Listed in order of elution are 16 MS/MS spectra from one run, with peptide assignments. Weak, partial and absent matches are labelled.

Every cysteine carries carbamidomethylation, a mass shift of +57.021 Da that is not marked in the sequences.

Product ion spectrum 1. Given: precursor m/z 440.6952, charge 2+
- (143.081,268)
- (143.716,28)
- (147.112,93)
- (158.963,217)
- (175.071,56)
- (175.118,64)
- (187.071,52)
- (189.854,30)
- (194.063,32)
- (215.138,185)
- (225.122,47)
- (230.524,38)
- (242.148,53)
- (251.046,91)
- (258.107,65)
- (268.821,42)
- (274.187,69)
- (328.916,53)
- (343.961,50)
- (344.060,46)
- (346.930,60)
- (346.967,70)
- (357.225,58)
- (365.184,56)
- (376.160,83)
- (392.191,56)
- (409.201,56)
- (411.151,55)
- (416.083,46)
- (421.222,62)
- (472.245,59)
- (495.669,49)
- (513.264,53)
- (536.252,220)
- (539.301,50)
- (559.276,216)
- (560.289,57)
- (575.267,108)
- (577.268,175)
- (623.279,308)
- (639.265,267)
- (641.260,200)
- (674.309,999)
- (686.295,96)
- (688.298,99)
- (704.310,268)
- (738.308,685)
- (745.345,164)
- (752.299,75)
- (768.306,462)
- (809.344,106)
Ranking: {"AADSDM[Oxidation]VR": "very strong"}
Mods: oxidation on M6; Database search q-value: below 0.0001
Identified fragments:
ion	m/z
y1 +R	175.118
y2 +V	274.187
y3 +M[Oxidation]	421.222
y4 +D	536.252
y5 +S	623.279
y6 +D	738.308
y7 +A	809.344
b2 +AA	143.081
b3 +D	258.107
y3-CH4SO	357.225
y6-CH4SO	674.309
y7-CH4SO	745.345

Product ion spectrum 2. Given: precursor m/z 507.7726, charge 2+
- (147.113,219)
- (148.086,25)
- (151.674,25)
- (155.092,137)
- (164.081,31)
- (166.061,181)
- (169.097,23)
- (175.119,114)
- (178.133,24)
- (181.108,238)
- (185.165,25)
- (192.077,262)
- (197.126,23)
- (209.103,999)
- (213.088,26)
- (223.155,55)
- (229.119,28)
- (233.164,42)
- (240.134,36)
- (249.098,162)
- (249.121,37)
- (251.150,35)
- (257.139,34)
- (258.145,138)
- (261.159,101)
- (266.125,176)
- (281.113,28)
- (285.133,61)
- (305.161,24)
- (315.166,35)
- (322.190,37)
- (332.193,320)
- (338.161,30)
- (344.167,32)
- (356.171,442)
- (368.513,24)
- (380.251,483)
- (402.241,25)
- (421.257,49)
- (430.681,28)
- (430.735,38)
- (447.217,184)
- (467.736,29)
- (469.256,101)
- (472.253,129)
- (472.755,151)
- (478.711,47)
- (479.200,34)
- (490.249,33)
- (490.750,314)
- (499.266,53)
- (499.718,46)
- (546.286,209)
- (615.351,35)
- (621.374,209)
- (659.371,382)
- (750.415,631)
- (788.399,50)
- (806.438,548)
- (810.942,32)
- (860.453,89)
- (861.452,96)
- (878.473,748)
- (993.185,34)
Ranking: {"AHFIVDGQK": "very strong"}
Mods: none; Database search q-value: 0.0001
Identified fragments:
ion	m/z
y1 +K	147.113
y3 +GQ	332.193
y4 +D	447.217
y5 +V	546.286
y6 +I	659.371
y7 +F	806.438
y8++ +H	472.253
b2 +AH	209.103
b3 +F	356.171
b4 +I	469.256
y2-NH3	258.145
y3-NH3	315.166
b3-H2O	338.161
a2	181.108
internal FI-CO	233.164
internal HF-CO	257.139
internal FI	261.159
internal HF	285.133
y8++ isotope	472.755

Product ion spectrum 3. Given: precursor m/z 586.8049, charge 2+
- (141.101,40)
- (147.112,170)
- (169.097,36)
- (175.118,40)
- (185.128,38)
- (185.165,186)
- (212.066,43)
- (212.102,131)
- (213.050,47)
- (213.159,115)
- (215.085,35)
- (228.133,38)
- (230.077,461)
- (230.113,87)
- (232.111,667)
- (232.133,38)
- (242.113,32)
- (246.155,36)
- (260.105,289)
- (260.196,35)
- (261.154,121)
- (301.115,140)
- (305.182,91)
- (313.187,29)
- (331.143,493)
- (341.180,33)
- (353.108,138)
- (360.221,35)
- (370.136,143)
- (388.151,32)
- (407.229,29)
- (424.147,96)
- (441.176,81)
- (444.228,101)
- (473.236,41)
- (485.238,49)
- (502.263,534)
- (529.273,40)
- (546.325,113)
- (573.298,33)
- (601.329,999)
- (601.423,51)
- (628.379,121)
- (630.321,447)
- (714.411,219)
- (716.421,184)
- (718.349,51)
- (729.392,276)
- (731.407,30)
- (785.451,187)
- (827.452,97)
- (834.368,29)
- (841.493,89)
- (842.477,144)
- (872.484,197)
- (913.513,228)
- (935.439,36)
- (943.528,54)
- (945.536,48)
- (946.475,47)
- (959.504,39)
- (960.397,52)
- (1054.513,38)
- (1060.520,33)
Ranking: {"CVALVGAPNSGK": "strong"}
Mods: only the fixed ones; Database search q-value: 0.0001
Identified fragments:
ion	m/z
y1 +K	147.112
y5	502.263
y6 +A	573.298
y7 +G	630.321
y8 +V	729.392
y9 +L	842.477
y10 +A	913.513
b2 +CV	260.105
b3 +A	331.143
b4 +L	444.228
y5-NH3	485.238
a2	232.111
internal VGA	228.133
Another precursor seems to contribute: DNASALPGSVGGK, 2+, precursor 586.80. Ions: b2 230.077, y3 261.154, b3 301.115, y7 601.329, y8 714.411, y9 785.451, y10 872.484, y11 943.528

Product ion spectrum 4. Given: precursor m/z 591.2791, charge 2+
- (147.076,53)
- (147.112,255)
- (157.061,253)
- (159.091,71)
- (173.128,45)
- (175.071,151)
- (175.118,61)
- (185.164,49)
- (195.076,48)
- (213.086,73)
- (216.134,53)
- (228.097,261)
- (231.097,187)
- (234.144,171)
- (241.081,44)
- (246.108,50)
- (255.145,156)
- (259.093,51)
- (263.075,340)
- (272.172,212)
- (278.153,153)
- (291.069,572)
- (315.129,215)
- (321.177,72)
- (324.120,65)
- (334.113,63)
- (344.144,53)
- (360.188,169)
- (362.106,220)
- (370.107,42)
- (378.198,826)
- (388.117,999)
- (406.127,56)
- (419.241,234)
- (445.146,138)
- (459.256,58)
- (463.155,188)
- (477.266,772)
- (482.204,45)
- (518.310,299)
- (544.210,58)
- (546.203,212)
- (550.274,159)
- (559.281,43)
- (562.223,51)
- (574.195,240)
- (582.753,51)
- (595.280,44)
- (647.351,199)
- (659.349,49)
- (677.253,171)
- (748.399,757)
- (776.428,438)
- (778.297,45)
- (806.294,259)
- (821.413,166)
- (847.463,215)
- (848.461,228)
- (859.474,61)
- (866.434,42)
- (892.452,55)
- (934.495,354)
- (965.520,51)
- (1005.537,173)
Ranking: {"EEM[Oxidation]WLVGSSK": "very strong"}
Mods: oxidation on M3; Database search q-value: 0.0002
Identified fragments:
ion	m/z
y1 +K	147.112
y2 +S	234.144
y3 +S	321.177
y4 +G	378.198
y5 +V	477.266
y7 +WL	776.428
b2 +EE	259.093
b3 +M[Oxidation]	406.127
y2-H2O	216.134
y4-H2O	360.188
y5-H2O	459.256
b2-H2O	241.081
b3-H2O	388.117
b4-H2O	574.195
a2	231.097
precursor-CH4SO++	559.281
W immonium	159.091

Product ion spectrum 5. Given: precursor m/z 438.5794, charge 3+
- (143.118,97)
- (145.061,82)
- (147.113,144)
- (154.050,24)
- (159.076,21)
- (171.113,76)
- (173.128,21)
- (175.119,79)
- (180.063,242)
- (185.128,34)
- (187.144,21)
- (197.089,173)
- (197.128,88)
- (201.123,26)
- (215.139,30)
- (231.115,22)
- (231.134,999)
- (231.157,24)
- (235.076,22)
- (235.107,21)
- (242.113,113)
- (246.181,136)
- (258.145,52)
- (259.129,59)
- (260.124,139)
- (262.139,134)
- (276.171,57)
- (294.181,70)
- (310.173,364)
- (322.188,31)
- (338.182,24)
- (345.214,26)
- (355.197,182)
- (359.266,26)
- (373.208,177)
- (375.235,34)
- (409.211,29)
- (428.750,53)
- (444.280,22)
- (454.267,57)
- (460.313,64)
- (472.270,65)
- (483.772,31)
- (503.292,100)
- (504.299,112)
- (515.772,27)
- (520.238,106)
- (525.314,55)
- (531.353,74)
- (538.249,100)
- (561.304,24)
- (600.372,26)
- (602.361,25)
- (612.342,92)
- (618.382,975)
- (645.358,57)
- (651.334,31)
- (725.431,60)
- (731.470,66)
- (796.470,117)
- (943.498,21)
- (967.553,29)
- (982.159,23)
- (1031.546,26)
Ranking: {"LGLSM[Oxidation]ALSHLQK": "strong"}
Mods: oxidation on M5; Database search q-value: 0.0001
Identified fragments:
ion	m/z
y1 +K	147.113
y4 +HLQ	525.314
y5 +S	612.342
y6 +L	725.431
y7 +A	796.470
y8 +M[Oxidation]	943.498
y9++ +S	515.772
b2 +LG	171.113
y2-NH3	258.145
y9-CH4SO++	483.772
b5-CH4SO	454.267
a2	143.118

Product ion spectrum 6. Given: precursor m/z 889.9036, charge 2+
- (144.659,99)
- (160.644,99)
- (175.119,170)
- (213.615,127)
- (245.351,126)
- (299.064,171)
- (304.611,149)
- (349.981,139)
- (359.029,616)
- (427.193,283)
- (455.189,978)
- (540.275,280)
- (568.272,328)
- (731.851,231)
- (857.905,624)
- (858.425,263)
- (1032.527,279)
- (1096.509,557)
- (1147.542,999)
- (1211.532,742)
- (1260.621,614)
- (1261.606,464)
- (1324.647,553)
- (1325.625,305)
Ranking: {"TSEHIDTQSIM[Oxidation]DMVR": "weak", "TSEHIDTQSIMDM[Oxidation]VR": "weak"}
The fragments leave the site open.
Identified fragments, assuming the first:
ion	m/z
y1 +R	175.119
y9	1096.509
y10 +D	1211.532
b4	455.189
b5 +I	568.272
y10-CH4SO	1147.542
y11-CH4SO	1260.621
a4	427.193
a5	540.275
precursor-CH4SO++	857.905

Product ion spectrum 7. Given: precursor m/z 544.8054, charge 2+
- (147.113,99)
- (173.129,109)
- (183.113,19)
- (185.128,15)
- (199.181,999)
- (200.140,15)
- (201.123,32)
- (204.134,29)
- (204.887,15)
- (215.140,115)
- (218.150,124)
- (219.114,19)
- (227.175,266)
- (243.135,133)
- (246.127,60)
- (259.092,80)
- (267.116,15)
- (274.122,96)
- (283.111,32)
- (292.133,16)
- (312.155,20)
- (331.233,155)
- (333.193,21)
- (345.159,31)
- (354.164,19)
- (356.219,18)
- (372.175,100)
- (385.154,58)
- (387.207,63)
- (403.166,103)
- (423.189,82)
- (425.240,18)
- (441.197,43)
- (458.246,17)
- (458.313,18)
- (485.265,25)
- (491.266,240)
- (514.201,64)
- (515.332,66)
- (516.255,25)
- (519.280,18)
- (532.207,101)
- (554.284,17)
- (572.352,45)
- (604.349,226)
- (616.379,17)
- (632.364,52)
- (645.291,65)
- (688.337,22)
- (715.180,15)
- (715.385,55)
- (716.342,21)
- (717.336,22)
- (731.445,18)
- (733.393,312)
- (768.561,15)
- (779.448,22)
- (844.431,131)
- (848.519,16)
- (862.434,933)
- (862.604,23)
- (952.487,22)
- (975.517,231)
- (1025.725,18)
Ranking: {"LLEELCLAK": "very strong"}
Mods: only the fixed ones; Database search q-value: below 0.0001
Identified fragments:
ion	m/z
y1 +K	147.113
y2 +A	218.150
y3 +L	331.233
y4 +C	491.266
y5 +L	604.349
y6 +E	733.393
y7 +E	862.434
y8 +L	975.517
b2 +LL	227.175
b3 +E	356.219
b4 +E	485.265
y2-H2O	200.140
y2-NH3	201.123
y6-H2O	715.385
y7-H2O	844.431
a2	199.181
internal LA	185.128
internal LE-CO	215.140
internal LE	243.135
internal LC-CO	246.127
internal EE	259.092
internal LC	274.122
internal CLA	345.159
internal LEE-H2O	354.164
internal LEE	372.175
internal ELC-H2O	385.154
internal LCL	387.207
internal ELC	403.166
internal LCLA	458.246
internal EELC	532.207

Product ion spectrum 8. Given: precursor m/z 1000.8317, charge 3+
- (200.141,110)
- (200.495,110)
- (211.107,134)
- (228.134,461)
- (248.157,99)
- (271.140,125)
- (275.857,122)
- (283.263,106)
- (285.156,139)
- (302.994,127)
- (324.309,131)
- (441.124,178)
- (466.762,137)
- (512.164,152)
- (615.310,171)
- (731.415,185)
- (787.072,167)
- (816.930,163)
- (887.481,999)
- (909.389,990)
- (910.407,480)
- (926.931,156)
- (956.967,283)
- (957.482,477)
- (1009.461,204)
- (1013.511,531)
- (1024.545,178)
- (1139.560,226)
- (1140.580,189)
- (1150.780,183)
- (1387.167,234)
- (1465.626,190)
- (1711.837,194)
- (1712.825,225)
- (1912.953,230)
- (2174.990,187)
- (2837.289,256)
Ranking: {"VQGEYQNGVISLSEMQVNHPAGEATLTK": "strong"}
Mods: none; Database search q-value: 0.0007
Identified fragments:
ion	m/z
y2 +TK	248.157
y9	887.481
y10 +H	1024.545
y16	1712.825
y18 +SL	1912.953
y18++	956.967
y19++ +I	1013.511
y26++	1387.167
b2 +VQ	228.134
b3 +G	285.156
y22-H2O++	1139.560
b2-NH3	211.107
b27-NH3	2837.289
a2	200.141
internal NGV	271.140

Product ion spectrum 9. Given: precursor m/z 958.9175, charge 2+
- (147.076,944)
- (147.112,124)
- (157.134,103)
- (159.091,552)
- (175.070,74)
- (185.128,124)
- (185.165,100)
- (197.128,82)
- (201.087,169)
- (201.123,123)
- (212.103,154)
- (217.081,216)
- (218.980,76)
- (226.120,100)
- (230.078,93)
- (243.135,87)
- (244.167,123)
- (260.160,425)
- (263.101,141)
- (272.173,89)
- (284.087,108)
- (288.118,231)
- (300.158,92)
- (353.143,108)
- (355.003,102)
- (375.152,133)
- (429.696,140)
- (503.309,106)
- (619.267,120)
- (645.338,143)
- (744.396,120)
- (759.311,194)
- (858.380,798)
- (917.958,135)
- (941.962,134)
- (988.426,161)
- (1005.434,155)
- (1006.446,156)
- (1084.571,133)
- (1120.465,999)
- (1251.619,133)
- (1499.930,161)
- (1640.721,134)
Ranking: {"NPTGSGMNVFDYSSEAIQ": "strong"}
Mods: none; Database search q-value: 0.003
Identified fragments:
ion	m/z
y1 +Q	147.076
y2 +I	260.160
b2 +NP	212.103
b8	759.311
b9 +V	858.380
b10 +F	1005.434
b11 +D	1120.465
y2-NH3	243.135
b4-NH3	353.143
b10-NH3	988.426
internal AI-CO	157.134
internal SS	175.070
internal AI	185.128
internal EA	201.087
internal SE	217.081
internal FD	263.101
internal SEA	288.118
internal SSEA	375.152
b10 isotope	1006.446

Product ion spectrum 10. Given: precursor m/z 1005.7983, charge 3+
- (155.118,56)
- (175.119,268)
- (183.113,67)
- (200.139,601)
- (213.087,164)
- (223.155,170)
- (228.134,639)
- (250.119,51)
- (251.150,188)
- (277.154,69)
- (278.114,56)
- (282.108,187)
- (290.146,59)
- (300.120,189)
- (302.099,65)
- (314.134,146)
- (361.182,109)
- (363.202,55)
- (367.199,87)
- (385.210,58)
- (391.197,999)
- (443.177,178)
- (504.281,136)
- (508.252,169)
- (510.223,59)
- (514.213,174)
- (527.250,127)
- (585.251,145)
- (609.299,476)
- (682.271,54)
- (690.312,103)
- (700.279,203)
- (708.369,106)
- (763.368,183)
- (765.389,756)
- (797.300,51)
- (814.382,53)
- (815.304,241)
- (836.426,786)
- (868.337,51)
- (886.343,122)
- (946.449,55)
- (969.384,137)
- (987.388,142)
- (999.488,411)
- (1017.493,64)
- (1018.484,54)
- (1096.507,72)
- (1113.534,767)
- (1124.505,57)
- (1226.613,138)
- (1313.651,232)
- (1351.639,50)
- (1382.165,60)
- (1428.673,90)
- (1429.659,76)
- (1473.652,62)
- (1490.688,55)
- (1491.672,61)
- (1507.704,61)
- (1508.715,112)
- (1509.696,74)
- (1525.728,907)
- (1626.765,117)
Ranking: {"NIYLPTDEAADDATPDSINYAGVTFADR": "very strong"}
Mods: none; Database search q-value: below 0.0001
Identified fragments:
ion	m/z
y1 +R	175.119
y2 +D	290.146
y3 +A	361.182
y4 +F	508.252
y5 +T	609.299
y6 +V	708.369
y7 +G	765.389
y8 +A	836.426
y9 +Y	999.488
y10 +N	1113.534
y11 +I	1226.613
y12 +S	1313.651
y13 +D	1428.673
y14 +P	1525.728
y14++	763.368
y15 +T	1626.765
b2 +NI	228.134
b3 +Y	391.197
b4 +L	504.281
b8	946.449
b9 +A	1017.493
y10-NH3	1096.507
y14-H2O	1507.704
y14-NH3	1508.715
b14-NH3	1473.652
a2	200.139
a3	363.202
internal PD	213.087
internal NY-CO	250.119
internal IY	277.154
internal NY	278.114
internal PDS-H2O	282.108
internal PDS	300.120
internal ADD	302.099
internal PTD	314.134
internal PTDE	443.177
internal PTDEA	514.213
internal PDSIN	527.250
internal PTDEAA	585.251
internal PDSINY	690.312

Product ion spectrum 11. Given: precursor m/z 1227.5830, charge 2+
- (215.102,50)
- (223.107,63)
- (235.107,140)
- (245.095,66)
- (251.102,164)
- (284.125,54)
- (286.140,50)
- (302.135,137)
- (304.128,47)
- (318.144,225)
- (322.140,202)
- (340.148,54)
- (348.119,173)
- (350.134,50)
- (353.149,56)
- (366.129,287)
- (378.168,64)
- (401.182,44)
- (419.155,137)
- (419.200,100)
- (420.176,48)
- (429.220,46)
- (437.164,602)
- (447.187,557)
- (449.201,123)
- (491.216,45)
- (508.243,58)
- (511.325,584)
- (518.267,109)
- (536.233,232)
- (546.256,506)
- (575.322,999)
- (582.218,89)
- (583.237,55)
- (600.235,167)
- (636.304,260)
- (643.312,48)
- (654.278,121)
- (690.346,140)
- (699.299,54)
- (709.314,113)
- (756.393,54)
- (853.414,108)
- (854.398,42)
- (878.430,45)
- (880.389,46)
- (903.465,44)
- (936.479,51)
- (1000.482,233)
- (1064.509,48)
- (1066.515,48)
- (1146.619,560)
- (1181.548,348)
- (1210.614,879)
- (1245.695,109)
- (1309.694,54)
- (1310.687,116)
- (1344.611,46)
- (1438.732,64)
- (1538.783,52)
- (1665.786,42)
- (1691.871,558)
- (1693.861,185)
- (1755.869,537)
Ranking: {"VDSYAYPGYEVPIFYDPM[Oxidation]IAK": "very strong"}
Mods: oxidation on M18; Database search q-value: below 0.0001
Identified fragments:
ion	m/z
y5	575.322
y6 +D	690.346
y7 +Y	853.414
y8 +F	1000.482
y10 +PI	1210.614
y11 +V	1309.694
y12 +E	1438.732
y15 +PGY	1755.869
y15++	878.430
b2 +VD	215.102
b3 +S	302.135
b5 +YA	536.233
b6 +Y	699.299
y5-CH4SO	511.325
y8-CH4SO	936.479
y10-CH4SO	1146.619
y11-CH4SO	1245.695
y15-CH4SO	1691.871
b3-H2O	284.125
b4-H2O	447.187
a5	508.243
internal SYA-H2O	304.128
internal YPG	318.144
internal SYA	322.140
internal DSY-H2O	348.119
internal GYE	350.134
internal DSY	366.129
internal PM[Oxidation]IA	429.220
internal DSYA	437.164
internal GYEV	449.201
internal PGYEV	546.256
internal PIFYD	636.304
internal PGYEVP	643.312

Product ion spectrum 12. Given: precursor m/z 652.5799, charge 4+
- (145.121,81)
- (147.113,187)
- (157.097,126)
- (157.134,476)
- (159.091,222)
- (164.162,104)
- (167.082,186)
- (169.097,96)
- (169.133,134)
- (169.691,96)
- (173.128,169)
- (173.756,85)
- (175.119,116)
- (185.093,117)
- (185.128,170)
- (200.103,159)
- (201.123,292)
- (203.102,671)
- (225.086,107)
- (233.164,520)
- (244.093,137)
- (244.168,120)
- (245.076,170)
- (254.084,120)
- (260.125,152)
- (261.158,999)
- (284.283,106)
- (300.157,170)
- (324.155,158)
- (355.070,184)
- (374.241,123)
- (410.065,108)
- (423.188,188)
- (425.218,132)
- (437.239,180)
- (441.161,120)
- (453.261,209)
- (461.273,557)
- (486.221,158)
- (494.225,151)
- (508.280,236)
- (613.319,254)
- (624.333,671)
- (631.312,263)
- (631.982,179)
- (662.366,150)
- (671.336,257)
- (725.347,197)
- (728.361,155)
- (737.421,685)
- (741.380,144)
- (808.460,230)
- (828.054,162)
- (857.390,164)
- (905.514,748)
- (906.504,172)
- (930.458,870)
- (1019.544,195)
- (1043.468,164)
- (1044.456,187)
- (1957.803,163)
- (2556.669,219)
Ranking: {"ALDEAVAAFETAAQAENPALYSLGGK": "strong"}
Mods: none; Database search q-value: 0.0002
Identified fragments:
ion	m/z
y1 +K	147.113
y3 +GG	261.158
y4 +L	374.241
y5 +S	461.273
y6 +Y	624.333
y7 +L	737.421
y8 +A	808.460
y9 +P	905.514
y9++	453.261
y10 +N	1019.544
b2 +AL	185.128
b3 +D	300.157
b8	741.380
a2	157.134

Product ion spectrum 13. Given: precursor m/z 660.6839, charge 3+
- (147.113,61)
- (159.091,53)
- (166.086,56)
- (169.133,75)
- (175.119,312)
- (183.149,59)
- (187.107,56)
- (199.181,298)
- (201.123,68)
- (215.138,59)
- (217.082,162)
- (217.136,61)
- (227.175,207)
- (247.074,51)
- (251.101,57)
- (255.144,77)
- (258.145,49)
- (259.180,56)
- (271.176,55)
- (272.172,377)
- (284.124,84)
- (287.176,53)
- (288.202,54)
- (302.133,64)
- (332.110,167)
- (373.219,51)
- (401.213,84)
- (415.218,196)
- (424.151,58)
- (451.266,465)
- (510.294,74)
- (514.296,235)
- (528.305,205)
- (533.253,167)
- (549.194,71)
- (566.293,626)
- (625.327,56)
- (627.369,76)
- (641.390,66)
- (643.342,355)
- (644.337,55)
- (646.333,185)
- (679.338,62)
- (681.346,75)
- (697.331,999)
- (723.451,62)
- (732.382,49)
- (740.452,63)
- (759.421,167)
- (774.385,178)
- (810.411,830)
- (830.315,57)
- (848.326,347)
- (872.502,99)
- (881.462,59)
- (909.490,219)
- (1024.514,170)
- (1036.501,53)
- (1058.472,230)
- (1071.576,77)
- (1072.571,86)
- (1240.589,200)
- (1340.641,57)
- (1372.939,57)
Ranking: {"LIATELVSEDVLMDYIR": "very strong"}
Mods: none; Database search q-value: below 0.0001
Identified fragments:
ion	m/z
y1 +R	175.119
y2 +I	288.202
y3 +Y	451.266
y4 +D	566.293
y5 +M	697.331
y6 +L	810.411
y7 +V	909.490
y8 +D	1024.514
y10 +SE	1240.589
b2 +LI	227.175
b5 +ATE	528.305
b6 +L	641.390
b7 +V	740.452
b10 +SED	1071.576
y2-NH3	271.176
b5-H2O	510.294
a2	199.181
internal VS	187.107
internal SE	217.082
internal MD	247.074
internal ATE-H2O	284.124
internal ATE	302.133
internal SED	332.110
internal IATE	415.218
b10 isotope	1072.571

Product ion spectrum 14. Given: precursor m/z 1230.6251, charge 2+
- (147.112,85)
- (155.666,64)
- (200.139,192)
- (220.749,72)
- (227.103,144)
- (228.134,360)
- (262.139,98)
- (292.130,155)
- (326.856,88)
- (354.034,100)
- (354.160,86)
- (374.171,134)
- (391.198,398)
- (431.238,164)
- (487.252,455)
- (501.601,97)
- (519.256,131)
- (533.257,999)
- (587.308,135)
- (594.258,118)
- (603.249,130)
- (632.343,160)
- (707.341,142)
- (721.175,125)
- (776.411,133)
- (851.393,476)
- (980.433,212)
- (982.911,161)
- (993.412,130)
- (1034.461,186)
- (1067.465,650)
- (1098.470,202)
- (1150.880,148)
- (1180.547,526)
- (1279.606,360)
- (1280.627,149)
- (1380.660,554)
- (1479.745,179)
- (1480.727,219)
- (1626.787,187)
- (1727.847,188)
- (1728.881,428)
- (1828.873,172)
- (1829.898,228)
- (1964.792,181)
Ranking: {"NLYQLTTFVTVISEGSMTAAADK": "very strong"}
Mods: none; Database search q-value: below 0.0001
Identified fragments:
ion	m/z
y1 +K	147.112
y2 +D	262.139
y7	707.341
y9 +GS	851.393
y10 +E	980.433
y11 +S	1067.465
y12 +I	1180.547
y13 +V	1279.606
y14 +T	1380.660
y15 +V	1479.745
y16 +F	1626.787
y17 +T	1727.847
y18 +T	1828.873
b2 +NL	228.134
b3 +Y	391.198
b4 +Q	519.256
b5 +L	632.343
b3-NH3	374.171
a2	200.139
internal YQ	292.130

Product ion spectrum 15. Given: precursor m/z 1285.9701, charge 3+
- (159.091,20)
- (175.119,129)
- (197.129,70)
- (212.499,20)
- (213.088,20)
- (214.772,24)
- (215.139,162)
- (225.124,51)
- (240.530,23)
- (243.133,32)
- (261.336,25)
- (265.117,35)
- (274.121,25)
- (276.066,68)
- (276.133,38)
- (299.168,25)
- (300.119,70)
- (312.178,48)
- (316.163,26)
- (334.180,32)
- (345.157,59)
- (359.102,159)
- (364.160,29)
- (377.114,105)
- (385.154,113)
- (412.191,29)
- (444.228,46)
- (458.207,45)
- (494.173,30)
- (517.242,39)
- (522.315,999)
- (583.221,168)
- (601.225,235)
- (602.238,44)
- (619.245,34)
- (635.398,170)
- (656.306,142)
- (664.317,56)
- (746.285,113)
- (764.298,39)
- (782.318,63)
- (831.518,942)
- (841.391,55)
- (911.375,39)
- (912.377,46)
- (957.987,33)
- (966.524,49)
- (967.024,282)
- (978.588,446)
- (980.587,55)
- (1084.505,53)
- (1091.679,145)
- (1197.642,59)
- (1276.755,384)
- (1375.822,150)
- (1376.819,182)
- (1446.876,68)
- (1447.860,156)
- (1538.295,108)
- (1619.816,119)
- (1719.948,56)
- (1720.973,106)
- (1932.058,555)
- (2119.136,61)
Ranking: {"ELCDTYFSNFSVFQSVPDSWAVGQLFPVIPIHR": "strong"}
Mods: only the fixed ones; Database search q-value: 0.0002
Identified fragments:
ion	m/z
y1 +R	175.119
y2 +H	312.178
y4 +PI	522.315
y5 +I	635.398
y7 +PV	831.518
y8 +F	978.588
y9 +L	1091.679
y11 +GQ	1276.755
y12 +V	1375.822
y13 +A	1446.876
y15 +SW	1719.948
y17 +PD	1932.058
y17++	966.524
b2 +EL	243.133
b5 +CDT	619.245
b2-H2O	225.124
b3-H2O	385.154
b5-H2O	601.225
b6-H2O	764.298
b7-H2O	911.375
a2	215.139
internal VP	197.129
internal PD	213.088
internal TY	265.117
internal LC	274.121
internal CD	276.066
internal FQ	276.133
internal PDS	300.119
internal SWA	345.157
internal CDT-H2O	359.102
internal CDT	377.114
internal TYF	412.191
internal PDSWAV	656.306
W immonium	159.091
y12 isotope	1376.819

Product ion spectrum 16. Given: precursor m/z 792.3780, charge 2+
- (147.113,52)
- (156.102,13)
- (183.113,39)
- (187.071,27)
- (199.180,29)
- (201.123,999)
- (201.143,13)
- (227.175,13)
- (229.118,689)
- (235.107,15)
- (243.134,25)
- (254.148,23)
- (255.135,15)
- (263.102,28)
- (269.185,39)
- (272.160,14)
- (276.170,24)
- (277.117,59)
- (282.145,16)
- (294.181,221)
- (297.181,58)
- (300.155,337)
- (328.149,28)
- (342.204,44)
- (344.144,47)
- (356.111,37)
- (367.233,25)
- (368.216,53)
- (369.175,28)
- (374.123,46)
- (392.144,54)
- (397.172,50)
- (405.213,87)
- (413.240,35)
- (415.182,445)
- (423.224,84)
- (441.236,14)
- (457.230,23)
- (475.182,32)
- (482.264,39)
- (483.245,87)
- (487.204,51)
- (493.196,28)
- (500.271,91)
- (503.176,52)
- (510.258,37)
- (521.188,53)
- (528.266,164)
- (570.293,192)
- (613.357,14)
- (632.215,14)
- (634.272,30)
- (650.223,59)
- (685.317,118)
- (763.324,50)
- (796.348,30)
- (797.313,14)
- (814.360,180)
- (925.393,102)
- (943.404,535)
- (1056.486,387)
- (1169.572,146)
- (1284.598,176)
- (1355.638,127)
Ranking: {"DLADLIEEDFEFK": "very strong"}
Mods: none; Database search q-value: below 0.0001
Identified fragments:
ion	m/z
y1 +K	147.113
y2 +F	294.181
y3 +E	423.224
y4 +F	570.293
y5 +D	685.317
y6 +E	814.360
y7 +E	943.404
y8 +I	1056.486
y9 +L	1169.572
y10 +D	1284.598
y11 +A	1355.638
b2 +DL	229.118
b3 +A	300.155
b4 +D	415.182
b5 +L	528.266
y2-H2O	276.170
y3-H2O	405.213
y6-H2O	796.348
y7-H2O	925.393
b3-H2O	282.145
b4-H2O	397.172
b5-H2O	510.258
a2	201.123
a3	272.160
a5	500.271
internal AD	187.071
internal LI-CO	199.180
internal LI	227.175
internal DF-CO	235.107
internal IE	243.134
internal DF	263.102
internal FE	277.117
internal DLI	342.204
internal EDF	392.144
internal LADL	413.240
internal IEED	487.204
internal EEDF	521.188

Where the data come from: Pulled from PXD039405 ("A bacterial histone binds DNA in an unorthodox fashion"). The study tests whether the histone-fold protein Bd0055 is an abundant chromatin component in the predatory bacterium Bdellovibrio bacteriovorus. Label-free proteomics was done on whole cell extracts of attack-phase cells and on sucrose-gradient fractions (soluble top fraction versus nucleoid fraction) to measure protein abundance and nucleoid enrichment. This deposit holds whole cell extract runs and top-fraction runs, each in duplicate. The proteins had been digested by trypsin. Fragmentation | HCD.